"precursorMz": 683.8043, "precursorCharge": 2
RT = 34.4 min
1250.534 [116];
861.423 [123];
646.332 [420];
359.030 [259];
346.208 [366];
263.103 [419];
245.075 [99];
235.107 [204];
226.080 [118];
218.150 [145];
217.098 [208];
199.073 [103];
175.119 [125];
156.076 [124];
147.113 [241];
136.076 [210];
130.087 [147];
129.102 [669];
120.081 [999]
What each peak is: 120.08 is imm. F, 129.10 is y1-H2O, 130.09 is y1-NH3, 147.11 is y1, 218.15 is y2, 235.11 is a2, 245.08 is DE internal, 263.10 is b2, 346.21 is y4, 646.33 is y7, 861.42 is y9
Top hit: FDENSQGGWGAAK
Probability correct: 99%
Lower-ranked matches: none
Mods: none | Molecular formula: C59H83N17O21 | Precursor error: -0.7 ppm | Share of listed intensity explained: 75% | Bonds covered: 6 of 12 | Measured neutral mass: 1365.594 Da | Specificity: one end was not made by the enzyme | Order not shown by the fragments: F1-D2, E3-N4, S5-Q6, G7-W9, G10-A11

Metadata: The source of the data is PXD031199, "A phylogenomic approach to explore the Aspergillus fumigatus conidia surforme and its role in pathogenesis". Cleaved with trypsin. Mass spectrometer used: Q Exactive HF.